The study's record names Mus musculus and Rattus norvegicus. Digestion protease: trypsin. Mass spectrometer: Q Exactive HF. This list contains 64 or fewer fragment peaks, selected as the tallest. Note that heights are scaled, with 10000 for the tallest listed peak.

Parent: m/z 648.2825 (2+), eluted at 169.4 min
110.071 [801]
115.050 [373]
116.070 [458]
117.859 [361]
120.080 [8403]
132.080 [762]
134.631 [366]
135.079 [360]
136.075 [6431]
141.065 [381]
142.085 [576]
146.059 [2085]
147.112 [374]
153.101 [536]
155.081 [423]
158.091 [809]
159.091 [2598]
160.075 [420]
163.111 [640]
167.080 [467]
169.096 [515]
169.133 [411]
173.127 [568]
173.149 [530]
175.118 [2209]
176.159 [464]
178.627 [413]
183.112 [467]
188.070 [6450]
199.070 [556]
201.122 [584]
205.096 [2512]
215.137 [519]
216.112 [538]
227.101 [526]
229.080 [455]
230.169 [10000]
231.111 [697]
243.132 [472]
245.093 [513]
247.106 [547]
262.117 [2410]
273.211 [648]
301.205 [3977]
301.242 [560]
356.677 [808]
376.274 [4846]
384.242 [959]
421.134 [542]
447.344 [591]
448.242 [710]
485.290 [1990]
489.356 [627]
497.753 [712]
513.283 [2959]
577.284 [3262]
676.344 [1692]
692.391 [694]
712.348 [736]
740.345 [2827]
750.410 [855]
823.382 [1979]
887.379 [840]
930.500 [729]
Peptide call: (+229.16)-AM(+15.99)EYM(+15.99)FGW (0.99)
Mods: a TMT 6/10/11-plex tag on the N-terminus, oxidation on M2 and oxidation on M5 | Molecular formula: C57[13C]4H83N10[15N]O16S2 | Precursor error: -4.7 ppm | Backbone bonds with an ion: 7 of 7 | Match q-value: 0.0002 | Stretches of unproven order: none
Annotation:
120.080,imm(F)
136.075,imm(Y)
159.091,imm(W)
205.096,y1
230.169,cleaved tag
262.117,y2
273.211,a1
301.205,b1
384.242,b2-CH4SO
448.242,b2
513.283,b3-CH4SO
577.284,b3
676.344,b4-CH4SO
712.348,a4
740.345,b4
823.382,b5-CH4SO
887.379,b5